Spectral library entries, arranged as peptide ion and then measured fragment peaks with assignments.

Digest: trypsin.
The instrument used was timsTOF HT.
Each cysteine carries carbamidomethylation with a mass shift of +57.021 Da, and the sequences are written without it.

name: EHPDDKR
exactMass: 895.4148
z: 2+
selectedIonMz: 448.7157
peaks:
  - {mz: 221.10, intensity: 3}
  - {mz: 249.10, intensity: 4, label: "b2-H2O+"}
  - {mz: 250.08, intensity: 1}
  - {mz: 267.11, intensity: 9, label: "b2+"}
  - {mz: 303.21, intensity: 14, label: "y2+"}
  - {mz: 364.16, intensity: 1, label: "b3+"}
  - {mz: 384.19, intensity: 6, label: "y6++"}
  - {mz: 418.24, intensity: 4, label: "y3+"}
  - {mz: 440.70, intensity: 1}
  - {mz: 456.21, intensity: 1}
  - {mz: 465.17, intensity: 1, label: "int(HPDD)"}
  - {mz: 533.27, intensity: 3, label: "y4+"}
  - {mz: 576.21, intensity: 4, label: "b5-H2O+"}
  - {mz: 594.22, intensity: 8, label: "b5+"}
  - {mz: 612.30, intensity: 4}
  - {mz: 612.32, intensity: 1, label: "y5-H2O+"}
  - {mz: 630.32, intensity: 100, label: "y5+"}
  - {mz: 767.39, intensity: 4, label: "y6+"}
  - {mz: 878.42, intensity: 26}
  - {mz: 896.42, intensity: 25, label: "parent+"}
Confidence: almost certain, 99%